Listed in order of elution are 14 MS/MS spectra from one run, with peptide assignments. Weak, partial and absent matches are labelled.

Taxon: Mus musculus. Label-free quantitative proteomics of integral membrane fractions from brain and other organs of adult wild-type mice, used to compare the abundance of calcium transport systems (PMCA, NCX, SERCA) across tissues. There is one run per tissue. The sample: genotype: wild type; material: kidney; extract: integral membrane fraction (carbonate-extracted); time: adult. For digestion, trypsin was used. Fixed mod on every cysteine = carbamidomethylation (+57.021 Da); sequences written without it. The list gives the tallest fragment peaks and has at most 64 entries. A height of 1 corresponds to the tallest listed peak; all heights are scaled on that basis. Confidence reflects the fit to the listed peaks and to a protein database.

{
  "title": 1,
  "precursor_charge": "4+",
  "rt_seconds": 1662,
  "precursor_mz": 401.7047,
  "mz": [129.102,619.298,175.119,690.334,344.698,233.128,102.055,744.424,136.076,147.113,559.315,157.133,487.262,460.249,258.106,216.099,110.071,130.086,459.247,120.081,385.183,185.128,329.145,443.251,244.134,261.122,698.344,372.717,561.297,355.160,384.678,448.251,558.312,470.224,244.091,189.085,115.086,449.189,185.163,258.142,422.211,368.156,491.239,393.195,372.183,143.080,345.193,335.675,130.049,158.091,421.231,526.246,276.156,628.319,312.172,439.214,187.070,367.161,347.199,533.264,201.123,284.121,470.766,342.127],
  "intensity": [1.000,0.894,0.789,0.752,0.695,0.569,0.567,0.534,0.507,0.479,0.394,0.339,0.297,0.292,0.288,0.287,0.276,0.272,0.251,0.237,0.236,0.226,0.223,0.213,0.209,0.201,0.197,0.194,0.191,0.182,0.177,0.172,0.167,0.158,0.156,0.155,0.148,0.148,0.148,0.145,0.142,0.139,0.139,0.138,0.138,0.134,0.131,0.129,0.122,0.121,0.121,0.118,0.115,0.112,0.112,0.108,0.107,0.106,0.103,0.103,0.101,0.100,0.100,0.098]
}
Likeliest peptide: AADAAAEPYPEDKKK, 90%
Precursor mass error: +0.5 ppm; Protein match: Calcium uptake protein 1, mitochondrial (Micu1, Q8VCX5); Protein positions: 89-103
Interpreted peaks: 102.055 imm E, 115.086 a2, 129.102 y1-H2O, 130.086 y1-NH3, 136.076 imm Y, 143.080 b2, 147.113 y1, 258.106 b3, 329.145 b4, 372.717 y6 2+, 744.424 y6

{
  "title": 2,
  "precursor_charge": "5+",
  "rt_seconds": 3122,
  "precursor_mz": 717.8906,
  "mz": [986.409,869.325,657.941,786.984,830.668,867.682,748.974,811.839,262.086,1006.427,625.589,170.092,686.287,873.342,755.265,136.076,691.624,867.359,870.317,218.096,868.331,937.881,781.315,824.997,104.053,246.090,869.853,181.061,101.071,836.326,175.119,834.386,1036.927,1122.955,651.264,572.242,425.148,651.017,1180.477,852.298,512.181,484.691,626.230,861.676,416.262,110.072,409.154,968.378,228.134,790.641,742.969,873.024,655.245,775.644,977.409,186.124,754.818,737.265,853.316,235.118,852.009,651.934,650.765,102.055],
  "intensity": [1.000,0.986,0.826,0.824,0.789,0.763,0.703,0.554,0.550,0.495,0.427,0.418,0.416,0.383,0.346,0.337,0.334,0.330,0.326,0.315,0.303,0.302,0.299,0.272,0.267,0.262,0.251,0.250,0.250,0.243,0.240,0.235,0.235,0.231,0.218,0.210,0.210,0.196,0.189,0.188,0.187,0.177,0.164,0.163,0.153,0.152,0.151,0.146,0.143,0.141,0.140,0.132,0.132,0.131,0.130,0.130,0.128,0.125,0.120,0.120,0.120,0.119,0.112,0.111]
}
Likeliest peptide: NM[+15.9949]YSGGENVQMNGDTPHDGGHGGGGHGDCEELQR, 98%
Precursor mass error: +1.2 ppm; Protein match: Electrogenic sodium bicarbonate cotransporter 1 (Slc4a4, O88343); Protein positions: 405-438
Interpreted peaks: 101.071 imm Q, 102.055 imm E, 104.053 imm M, 110.072 imm H, 136.076 imm Y, 175.119 y1, 218.096 MN-CO internal, 228.134 VQ internal, 235.118 PH internal, 246.090 MN internal, 262.086 b2, 416.262 y3, 425.148 b3, 512.181 b4, 572.242 y9 2+, 625.589 y18 3+, 626.230 b6, 657.941 y19 3+, 686.287 y13 2+, 691.624 y20 3+, 748.974 y22 3+, 754.818 y14 2+, 755.265 b7, 786.984 y23 3+, 811.839 y16 2+, 830.668 y24 3+, 937.881 y18 2+, 968.378 b9, 977.409 y19-H2O 2+, 986.409 y19 2+, 1006.427 y8, 1036.927 y20 2+, 1122.955 y22 2+

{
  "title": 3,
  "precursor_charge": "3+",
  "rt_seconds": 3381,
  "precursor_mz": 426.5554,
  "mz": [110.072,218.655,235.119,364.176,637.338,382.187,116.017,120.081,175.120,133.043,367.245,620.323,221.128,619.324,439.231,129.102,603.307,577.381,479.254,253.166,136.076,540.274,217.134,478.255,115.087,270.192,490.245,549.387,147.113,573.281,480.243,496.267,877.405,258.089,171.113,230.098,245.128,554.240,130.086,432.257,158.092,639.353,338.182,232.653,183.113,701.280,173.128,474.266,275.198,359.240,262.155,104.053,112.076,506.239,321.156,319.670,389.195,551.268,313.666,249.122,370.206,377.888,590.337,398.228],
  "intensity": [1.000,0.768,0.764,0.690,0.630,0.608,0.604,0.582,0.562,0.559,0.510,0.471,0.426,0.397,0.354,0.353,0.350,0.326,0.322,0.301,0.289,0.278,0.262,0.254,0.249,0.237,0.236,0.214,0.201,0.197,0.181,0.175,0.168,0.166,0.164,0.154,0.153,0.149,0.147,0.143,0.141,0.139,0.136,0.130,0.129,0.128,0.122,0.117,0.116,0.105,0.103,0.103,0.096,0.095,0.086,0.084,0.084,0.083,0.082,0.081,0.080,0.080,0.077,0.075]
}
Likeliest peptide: LRPPIM[+15.9949]TM[+15.9949]MR, 50%; or LRPPIM[+15.9949]TMM[+15.9949]R, 45%
The doubt is over which residue is modified.
Protein match: Lanosterol 14-alpha demethylase (Cyp51a1, Q8K0C4); Protein positions: 373-382
Interpreted peaks, taking the likeliest candidate: 104.053 imm M, 158.092 y1-NH3, 175.120 y1, 232.653 b4 2+, 253.166 b2-NH3, 270.192 b2, 367.245 b3, 389.195 y3-CH4SO, 490.245 y4-CH4SO, 549.387 a5, 554.240 y4, 577.381 b5, 701.280 y5

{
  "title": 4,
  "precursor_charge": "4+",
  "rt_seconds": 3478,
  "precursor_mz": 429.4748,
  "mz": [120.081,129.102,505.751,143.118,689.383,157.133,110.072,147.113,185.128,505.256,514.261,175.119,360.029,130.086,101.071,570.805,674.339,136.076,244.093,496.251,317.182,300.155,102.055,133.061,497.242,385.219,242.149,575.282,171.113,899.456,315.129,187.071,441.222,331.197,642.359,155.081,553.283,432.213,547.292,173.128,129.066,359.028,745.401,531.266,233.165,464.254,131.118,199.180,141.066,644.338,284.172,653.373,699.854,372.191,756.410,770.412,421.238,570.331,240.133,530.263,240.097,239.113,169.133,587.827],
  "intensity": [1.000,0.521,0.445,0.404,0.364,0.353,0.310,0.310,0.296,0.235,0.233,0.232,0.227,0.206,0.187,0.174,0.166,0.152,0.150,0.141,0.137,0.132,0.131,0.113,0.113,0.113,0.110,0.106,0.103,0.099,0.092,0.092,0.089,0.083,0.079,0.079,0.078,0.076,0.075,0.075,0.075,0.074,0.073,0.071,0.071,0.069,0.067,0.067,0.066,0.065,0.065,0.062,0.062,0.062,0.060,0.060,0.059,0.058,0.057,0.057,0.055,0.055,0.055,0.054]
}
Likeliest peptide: LADQFLQEQKETHK, 99%
Precursor mass error: +0.9 ppm; Protein match: Protein GOLM2 (Golm2, Q6P2L7); Protein positions: 183-196
Interpreted peaks: 101.071 imm Q, 102.055 imm E, 110.072 imm H, 120.081 imm F, 129.102 y1-H2O, 130.086 y1-NH3, 147.113 y1, 157.133 a2, 185.128 b2, 187.071 AD internal, 239.113 TH internal, 242.149 LQ internal, 244.093 DQ internal, 284.172 y2, 300.155 b3, 315.129 ADQ internal, 385.219 y3, 496.251 y4-H2O, 505.256 y8-H2O 2+, 505.751 y8-NH3 2+, 514.261 y4, 570.805 y9 2+, 575.282 b5, 642.359 y5, 644.338 y10 2+, 699.854 y11-NH3 2+, 770.412 y6, 899.456 y7

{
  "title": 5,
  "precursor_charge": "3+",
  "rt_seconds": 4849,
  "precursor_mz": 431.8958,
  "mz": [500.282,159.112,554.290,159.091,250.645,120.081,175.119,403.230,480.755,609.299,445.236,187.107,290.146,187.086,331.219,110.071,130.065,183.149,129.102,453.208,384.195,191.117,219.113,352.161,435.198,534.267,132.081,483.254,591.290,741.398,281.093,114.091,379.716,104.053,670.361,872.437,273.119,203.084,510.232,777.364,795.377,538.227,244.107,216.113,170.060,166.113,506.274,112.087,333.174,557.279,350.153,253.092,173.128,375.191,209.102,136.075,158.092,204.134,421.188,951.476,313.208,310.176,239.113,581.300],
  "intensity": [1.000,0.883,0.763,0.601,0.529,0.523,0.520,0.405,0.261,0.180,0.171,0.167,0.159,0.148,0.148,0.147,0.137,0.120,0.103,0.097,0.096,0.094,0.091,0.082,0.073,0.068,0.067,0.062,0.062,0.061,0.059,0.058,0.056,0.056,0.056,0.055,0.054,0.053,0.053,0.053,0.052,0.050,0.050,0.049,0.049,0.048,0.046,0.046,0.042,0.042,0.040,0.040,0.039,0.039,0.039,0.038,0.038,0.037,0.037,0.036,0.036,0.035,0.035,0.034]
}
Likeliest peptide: SVFAMALQDRR, 99%
Precursor mass error: -0.3 ppm; Protein match: Unconventional myosin-VIIb (Myo7b, Q99MZ6); Protein positions: 1500-1510
Interpreted peaks: 104.053 imm M, 112.087 imm R-NH3, 120.081 imm F, 158.092 y1-NH3, 159.112 a2, 166.113 y2 2+, 175.119 y1, 187.107 b2, 191.117 FA-CO internal, 203.084 AM internal, 219.113 FA internal, 313.208 y2-H2O, 331.219 y2, 350.153 FAM internal, 379.716 y6 2+, 421.188 FAMA internal, 445.236 y7 2+, 480.755 y8 2+, 554.290 y9 2+, 557.279 y4-NH3, 670.361 y5-NH3, 741.398 y6-NH3, 872.437 y7-NH3

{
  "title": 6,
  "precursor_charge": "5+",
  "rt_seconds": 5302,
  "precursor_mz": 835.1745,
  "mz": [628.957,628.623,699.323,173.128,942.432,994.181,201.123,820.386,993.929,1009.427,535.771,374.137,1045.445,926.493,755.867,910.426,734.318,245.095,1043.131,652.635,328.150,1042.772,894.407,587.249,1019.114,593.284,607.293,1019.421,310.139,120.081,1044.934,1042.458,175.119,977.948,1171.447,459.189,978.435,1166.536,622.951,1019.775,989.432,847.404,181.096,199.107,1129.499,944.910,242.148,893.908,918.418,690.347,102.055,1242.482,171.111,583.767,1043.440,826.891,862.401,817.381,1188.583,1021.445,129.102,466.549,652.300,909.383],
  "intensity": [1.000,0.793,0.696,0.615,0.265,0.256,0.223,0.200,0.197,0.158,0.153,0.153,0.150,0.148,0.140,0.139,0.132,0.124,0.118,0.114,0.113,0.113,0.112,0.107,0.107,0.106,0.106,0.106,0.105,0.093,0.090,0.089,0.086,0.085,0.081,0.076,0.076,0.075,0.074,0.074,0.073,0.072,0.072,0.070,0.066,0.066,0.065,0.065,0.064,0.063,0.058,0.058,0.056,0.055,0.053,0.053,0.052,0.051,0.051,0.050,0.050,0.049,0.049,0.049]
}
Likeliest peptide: TVPTEMQFLASSEGGHTEDAEAPM[+15.9949]ELPDDSKEEEHRR, 90%
Precursor mass error: -0.5 ppm; Protein match: Na(+)/dicarboxylate cotransporter 3 (Slc13a3, Q91Y63); Protein positions: 190-226
Interpreted peaks: 102.055 imm E, 120.081 imm F, 171.111 PT-CO internal, 173.128 a2, 175.119 y1, 181.096 PT-H2O internal, 199.107 PT internal, 201.123 b2, 245.095 PM[+15.9949] internal, 310.139 PTE-H2O internal, 328.150 PTE internal, 374.137 PM[+15.9949]E internal, 459.189 PTEM internal, 466.549 y11 3+, 535.771 y8 2+, 587.249 PTEMQ internal, 593.284 y9 2+, 628.623 y15 3+, 628.957 y15 3+ M+1, 652.300 y16 3+, 699.323 y11 2+, 734.318 PTEMQF internal, 755.867 y12 2+, 820.386 y13 2+, 893.908 y14 2+, 894.407 y14 2+ M+1, 910.426 y15-CH4SO 2+, 942.432 y15 2+, 977.948 y16 2+, 1042.458 y17 2+

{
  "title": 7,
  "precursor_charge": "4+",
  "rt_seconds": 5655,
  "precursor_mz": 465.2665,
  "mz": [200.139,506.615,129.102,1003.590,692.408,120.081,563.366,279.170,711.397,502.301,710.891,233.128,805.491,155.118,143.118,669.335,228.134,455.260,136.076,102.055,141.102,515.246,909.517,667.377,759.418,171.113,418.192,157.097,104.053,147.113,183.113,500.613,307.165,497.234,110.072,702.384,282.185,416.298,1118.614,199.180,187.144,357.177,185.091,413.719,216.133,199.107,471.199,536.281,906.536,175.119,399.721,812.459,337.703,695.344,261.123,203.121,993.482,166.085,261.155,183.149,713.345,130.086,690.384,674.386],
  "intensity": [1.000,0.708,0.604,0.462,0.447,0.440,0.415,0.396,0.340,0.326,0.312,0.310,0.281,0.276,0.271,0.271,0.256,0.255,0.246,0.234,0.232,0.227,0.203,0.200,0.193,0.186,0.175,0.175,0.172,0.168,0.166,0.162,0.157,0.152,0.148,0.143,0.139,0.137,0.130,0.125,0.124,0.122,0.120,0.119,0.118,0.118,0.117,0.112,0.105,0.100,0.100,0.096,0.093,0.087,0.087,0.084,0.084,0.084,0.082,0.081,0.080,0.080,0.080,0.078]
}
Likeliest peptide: NIIPSSKDPTLEFLRK, 99%
Precursor mass error: +0.5 ppm; Protein match: Mitochondrial 2-oxodicarboxylate carrier (Slc25a21, Q8BZ09); Protein positions: 194-209
Interpreted peaks: 102.055 imm E, 120.081 imm F, 129.102 y1-H2O, 130.086 y1-NH3, 147.113 y1, 157.097 PS-CO internal, 171.113 PT-CO internal, 185.091 PS internal, 199.107 PT internal, 200.139 a2, 216.133 SK internal, 228.134 b2, 282.185 y4 2+, 337.703 y5-H2O 2+, 416.298 y3, 418.192 SSKD internal, 502.301 y8 2+, 506.615 y13 3+, 515.246 PSSKD internal, 563.366 y4, 667.377 y11 2+, 692.408 y5, 702.384 y12-NH3 2+, 710.891 y12 2+, 711.397 y12 2+ M+1, 759.418 y13 2+, 805.491 y6, 906.536 y7, 1003.590 y8, 1118.614 y9

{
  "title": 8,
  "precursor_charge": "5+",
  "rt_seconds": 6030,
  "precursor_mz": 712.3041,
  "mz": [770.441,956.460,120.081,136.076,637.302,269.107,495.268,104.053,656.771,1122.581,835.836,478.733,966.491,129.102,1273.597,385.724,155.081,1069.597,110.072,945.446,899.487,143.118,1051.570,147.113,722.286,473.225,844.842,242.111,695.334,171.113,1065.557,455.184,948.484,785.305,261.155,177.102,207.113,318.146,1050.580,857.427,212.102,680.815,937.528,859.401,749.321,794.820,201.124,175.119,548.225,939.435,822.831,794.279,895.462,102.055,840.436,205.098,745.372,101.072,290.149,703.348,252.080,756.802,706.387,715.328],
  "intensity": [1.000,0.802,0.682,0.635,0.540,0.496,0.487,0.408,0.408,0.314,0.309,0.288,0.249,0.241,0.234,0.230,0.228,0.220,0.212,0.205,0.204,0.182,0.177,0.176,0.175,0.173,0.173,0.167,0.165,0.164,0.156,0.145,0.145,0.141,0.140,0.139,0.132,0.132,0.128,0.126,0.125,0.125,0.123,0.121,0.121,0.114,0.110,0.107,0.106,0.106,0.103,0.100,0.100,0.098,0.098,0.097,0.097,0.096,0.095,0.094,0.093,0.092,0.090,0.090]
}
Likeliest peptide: MHWFIHGCGGEMSGTMGSFSSPGYPNSYPHNK, 90%
Precursor mass error: -0.1 ppm; Protein match: Cubilin (Cubn, Q9JLB4); Protein positions: 1384-1415
Interpreted peaks: 102.055 imm E, 104.053 imm M, 110.072 imm H, 120.081 imm F, 129.102 y1-H2O, 136.076 imm Y, 147.113 y1, 155.081 PG internal, 212.102 PN internal, 242.111 SPG internal, 261.155 y2, 269.107 b2, 318.146 PGY internal, 455.184 b3, 478.733 y8 2+, 495.268 y4, 637.302 y11 2+, 656.771 b11 2+, 680.815 y12 2+, 722.286 b12 2+, 749.321 y21 3+, 756.802 b13-H2O 2+, 835.836 b15-H2O 2+, 844.842 b15 2+, 859.401 y7, 939.435 y8-NH3, 956.460 y8, 1273.597 y11

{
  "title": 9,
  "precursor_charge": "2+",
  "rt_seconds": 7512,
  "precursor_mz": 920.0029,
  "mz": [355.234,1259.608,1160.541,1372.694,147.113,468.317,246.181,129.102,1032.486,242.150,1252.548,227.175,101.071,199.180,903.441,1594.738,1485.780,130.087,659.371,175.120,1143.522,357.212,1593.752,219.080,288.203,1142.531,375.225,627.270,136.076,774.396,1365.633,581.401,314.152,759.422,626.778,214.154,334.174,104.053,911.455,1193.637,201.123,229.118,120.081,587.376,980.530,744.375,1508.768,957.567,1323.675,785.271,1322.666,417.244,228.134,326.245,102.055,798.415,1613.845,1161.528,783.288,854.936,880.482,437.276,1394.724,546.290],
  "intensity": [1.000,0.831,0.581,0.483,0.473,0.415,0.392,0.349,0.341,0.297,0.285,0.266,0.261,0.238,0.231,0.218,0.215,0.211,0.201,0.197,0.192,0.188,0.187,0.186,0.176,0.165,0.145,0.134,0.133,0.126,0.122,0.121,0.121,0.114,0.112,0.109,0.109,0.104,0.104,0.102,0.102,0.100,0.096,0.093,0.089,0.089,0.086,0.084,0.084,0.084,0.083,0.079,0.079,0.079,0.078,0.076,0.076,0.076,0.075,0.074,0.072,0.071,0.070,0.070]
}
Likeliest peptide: YGLLILMKYPEIEEK, 55%; or PPPRTREVM[+15.9949]INGQTVK, 10%
More than one peptide fits the precursor and some of the fragments.
Interpreted peaks, taking the likeliest candidate: 102.055 imm E, 104.053 imm M, 129.102 y1-H2O, 130.087 y1-NH3, 136.076 imm Y, 147.113 y1, 334.174 b3, 744.375 y6

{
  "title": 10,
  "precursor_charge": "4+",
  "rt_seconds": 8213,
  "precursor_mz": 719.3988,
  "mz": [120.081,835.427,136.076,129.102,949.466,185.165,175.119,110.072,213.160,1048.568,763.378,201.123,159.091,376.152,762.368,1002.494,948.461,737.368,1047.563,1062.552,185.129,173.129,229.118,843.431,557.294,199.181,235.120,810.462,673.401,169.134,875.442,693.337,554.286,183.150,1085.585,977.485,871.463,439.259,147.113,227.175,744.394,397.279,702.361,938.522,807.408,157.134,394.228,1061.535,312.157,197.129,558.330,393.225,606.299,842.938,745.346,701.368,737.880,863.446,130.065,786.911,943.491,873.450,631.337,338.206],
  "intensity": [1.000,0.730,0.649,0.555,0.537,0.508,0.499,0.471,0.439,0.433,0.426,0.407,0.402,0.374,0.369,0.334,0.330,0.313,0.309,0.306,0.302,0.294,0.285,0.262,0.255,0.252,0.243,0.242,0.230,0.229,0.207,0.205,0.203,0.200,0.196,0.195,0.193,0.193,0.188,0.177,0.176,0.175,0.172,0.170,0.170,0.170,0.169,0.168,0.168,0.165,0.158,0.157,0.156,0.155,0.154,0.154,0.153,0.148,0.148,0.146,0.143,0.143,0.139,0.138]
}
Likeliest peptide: LVLAIDPLLDAAPVDTTAFQHGSLLQR, 90%
Precursor mass error: +0.3 ppm; Protein match: Pyridine nucleotide-disulfide oxidoreductase domain-containing protein 2 (Pyroxd2, Q3U4I7); Protein positions: 169-195
Interpreted peaks: 110.072 imm H, 120.081 imm F, 175.119 y1, 185.165 a2, 213.160 b2, 312.157 PVD internal, 397.279 b4, 439.259 IDPL internal, 557.294 y15 3+, 673.401 y6, 737.368 y13 2+, 786.911 y14 2+, 810.462 y7, 835.427 y15 2+, 938.522 y8, 1085.585 y9

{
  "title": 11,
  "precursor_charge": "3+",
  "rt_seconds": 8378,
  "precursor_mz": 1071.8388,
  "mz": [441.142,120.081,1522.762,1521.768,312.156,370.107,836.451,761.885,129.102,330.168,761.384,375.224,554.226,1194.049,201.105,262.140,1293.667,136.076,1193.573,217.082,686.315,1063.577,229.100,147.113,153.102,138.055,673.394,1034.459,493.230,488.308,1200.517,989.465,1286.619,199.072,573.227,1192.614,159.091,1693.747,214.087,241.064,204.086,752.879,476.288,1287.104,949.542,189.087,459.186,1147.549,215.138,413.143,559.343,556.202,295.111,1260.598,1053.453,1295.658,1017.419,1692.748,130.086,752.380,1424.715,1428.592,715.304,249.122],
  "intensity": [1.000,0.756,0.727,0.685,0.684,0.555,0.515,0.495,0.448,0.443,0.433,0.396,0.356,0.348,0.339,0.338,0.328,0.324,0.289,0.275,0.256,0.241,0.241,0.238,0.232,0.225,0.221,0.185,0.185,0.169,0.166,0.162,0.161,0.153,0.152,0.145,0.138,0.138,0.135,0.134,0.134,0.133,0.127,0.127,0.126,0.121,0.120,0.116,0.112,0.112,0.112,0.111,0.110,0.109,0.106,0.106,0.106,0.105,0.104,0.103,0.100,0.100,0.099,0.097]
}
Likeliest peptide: DTLYFM[+15.9949]DDAEKTFVPMTENIYNAIIDK, 99%
Precursor mass error: +0.4 ppm; Protein match: Long-chain fatty acid transport protein 2 (Slc27a2, O35488); Protein positions: 590-616
Interpreted peaks: 120.081 imm F, 129.102 y1-H2O, 130.086 y1-NH3, 136.076 imm Y, 147.113 y1, 189.087 a2, 199.072 b2-H2O, 201.105 PM-CO internal, 215.138 TL internal, 217.082 b2, 229.100 PM internal, 249.122 TF internal, 262.140 y2, 295.111 FM[+15.9949] internal, 312.156 b3-H2O, 330.168 b3, 375.224 y3, 476.288 KTFV internal, 488.308 y4, 493.230 b4, 559.343 y5, 673.394 y6, 686.315 PMTENI internal, 752.380 y13-H2O 2+, 752.879 y13-NH3 2+, 761.384 y13 2+, 761.885 y13 2+ M+1, 836.451 y7, 949.542 y8, 1063.577 y9, 1192.614 y10, 1293.667 y11, 1424.715 y12, 1428.592 b12-H2O, 1521.768 y13, 1522.762 y13 M+1, 1692.748 b14, 1693.747 b14 M+1

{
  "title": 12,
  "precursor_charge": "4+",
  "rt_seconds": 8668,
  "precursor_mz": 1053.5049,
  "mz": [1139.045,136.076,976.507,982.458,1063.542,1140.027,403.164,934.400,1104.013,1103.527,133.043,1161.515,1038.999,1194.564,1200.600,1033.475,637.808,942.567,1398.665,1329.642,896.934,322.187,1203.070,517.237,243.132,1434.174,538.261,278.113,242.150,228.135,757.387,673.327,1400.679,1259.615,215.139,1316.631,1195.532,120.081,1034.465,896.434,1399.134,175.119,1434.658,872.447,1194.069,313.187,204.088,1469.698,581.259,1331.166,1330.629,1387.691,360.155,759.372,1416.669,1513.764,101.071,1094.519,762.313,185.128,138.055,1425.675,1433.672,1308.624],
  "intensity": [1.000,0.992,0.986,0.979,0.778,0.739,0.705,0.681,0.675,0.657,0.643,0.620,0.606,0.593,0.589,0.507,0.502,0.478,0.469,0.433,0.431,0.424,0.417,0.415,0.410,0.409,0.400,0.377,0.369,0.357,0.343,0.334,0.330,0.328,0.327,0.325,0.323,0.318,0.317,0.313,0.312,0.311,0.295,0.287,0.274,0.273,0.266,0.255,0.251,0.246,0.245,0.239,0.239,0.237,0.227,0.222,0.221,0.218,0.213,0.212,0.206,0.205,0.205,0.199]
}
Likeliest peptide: LECPFDTAVQLAAYNLQAELGDYDLAEHSPELVSEFR, 99%
Precursor mass error: +1.5 ppm; Protein match: Band 4.1-like protein 5 (Epb41l5, Q8BGS1); Protein positions: 152-188
Interpreted peaks: 101.071 imm Q, 120.081 imm F, 133.043 imm C(cam), 136.076 imm Y, 175.119 y1, 185.128 LA internal, 215.139 a2, 228.135 VQ internal, 242.150 QL internal, 243.132 b2, 278.113 YN internal, 313.187 QLA internal, 322.187 y2, 360.155 PFD internal, 403.164 b3, 538.261 y4, 757.387 y13 2+, 762.313 b6, 896.434 y15 2+, 896.934 y15 2+ M+1, 934.400 b8, 976.507 y8, 982.458 y17 2+, 1033.475 b9, 1038.999 y18 2+, 1063.542 y9, 1094.519 y19-H2O 2+, 1103.527 y19 2+, 1139.045 y20 2+, 1161.515 b10, 1194.069 y21-H2O 2+, 1194.564 y21-NH3 2+, 1200.600 y10, 1203.070 y21 2+, 1259.615 y22 2+, 1316.631 y23 2+, 1329.642 y11, 1398.665 b13-H2O, 1400.679 y12, 1416.669 b13, 1433.672 y25 2+, 1434.174 y25 2+ M+1, 1513.764 y13

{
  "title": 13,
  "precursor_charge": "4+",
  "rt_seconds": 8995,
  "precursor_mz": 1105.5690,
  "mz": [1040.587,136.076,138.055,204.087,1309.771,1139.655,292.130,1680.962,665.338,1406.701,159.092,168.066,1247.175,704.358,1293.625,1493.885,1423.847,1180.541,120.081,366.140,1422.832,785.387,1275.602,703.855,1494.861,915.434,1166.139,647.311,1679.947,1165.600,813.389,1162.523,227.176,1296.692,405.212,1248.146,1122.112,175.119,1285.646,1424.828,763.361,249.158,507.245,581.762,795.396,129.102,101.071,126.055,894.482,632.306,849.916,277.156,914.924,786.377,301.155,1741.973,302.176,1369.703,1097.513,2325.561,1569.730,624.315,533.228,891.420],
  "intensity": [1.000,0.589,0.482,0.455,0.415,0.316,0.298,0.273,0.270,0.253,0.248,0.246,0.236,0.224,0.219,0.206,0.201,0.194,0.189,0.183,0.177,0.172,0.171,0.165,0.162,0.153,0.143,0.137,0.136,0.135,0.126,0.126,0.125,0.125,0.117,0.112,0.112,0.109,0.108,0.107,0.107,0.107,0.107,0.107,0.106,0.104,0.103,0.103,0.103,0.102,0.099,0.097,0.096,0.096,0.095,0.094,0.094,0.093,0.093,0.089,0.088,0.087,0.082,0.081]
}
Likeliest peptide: WVEHLPESDSILYQMVYSYGSGVVWALGIVPFSHVNIVK, 90%
Precursor mass error: +0.4 ppm; Protein match: ER membrane protein complex subunit 1 (Emc1, Q8C7X2); Protein positions: 164-202
Interpreted peaks: 101.071 imm Q, 120.081 imm F, 129.102 y1-H2O, 136.076 imm Y, 159.092 imm W, 227.176 IL internal, 249.158 LY-CO internal, 277.156 LY internal, 292.130 YQ internal, 405.212 LYQ internal, 581.762 b10-H2O 2+, 647.311 b11 2+, 665.338 b5, 703.855 b12 2+, 704.358 b12 2+ M+1, 785.387 b13 2+, 891.420 b7, 914.924 b15 2+, 915.434 b15 2+ M+1, 1040.587 y9, 1139.655 y10, 1162.523 b10-H2O, 1180.541 b10, 1275.602 b11-H2O, 1293.625 b11, 1309.771 y12, 1406.701 b12, 1422.832 y13, 1423.847 y13 M+1, 1493.885 y14, 1569.730 b13, 1679.947 y15, 1680.962 y15 M+1

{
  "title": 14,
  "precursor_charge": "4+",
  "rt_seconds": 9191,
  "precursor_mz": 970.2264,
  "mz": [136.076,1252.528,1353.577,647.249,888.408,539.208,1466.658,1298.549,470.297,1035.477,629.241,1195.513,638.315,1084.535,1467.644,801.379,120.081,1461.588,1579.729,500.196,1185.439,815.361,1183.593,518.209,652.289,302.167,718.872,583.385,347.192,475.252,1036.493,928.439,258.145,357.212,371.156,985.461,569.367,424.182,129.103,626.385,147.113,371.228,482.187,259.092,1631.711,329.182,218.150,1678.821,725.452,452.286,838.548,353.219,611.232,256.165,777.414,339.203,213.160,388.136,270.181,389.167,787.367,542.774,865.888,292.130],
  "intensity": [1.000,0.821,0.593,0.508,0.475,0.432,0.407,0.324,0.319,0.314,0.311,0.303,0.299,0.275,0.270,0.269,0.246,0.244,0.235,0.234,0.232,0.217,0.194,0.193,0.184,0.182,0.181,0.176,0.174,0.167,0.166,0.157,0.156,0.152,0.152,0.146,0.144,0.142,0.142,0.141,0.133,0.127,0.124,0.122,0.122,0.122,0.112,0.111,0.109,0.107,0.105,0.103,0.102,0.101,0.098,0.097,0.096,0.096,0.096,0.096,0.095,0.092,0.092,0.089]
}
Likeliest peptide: SATEEEPPNDDLYLGVVLSAVVIITGCFSYYQEAK, 99%
Precursor mass error: +2.8 ppm; Protein match: Sodium/potassium-transporting ATPase subunit alpha-1 (Atp1a1, Q8VDN2); Protein positions: 119-153
Interpreted peaks: 120.081 imm F, 129.103 y1-H2O, 136.076 imm Y, 147.113 y1, 213.160 VL internal, 218.150 y2, 256.165 GVV internal, 258.145 SAV internal, 259.092 EE internal, 270.181 LGV internal, 292.130 YQ internal, 329.182 y3-H2O, 347.192 y3, 357.212 SAVV internal, 371.156 b4-H2O, 371.228 VLSA internal, 388.136 EEE internal, 389.167 b4, 424.182 PPND internal, 475.252 y4, 500.196 b5-H2O, 518.209 b5, 539.208 PPNDD internal, 629.241 b6-H2O, 638.315 y5, 647.249 b6, 652.289 PPNDDL internal, 801.379 y6, 888.408 y7, 1035.477 y8, 1185.439 b11, 1195.513 y9, 1252.528 y10, 1298.549 b12, 1353.577 y11, 1461.588 b13, 1466.658 y12, 1579.729 y13, 1631.711 b15, 1678.821 y14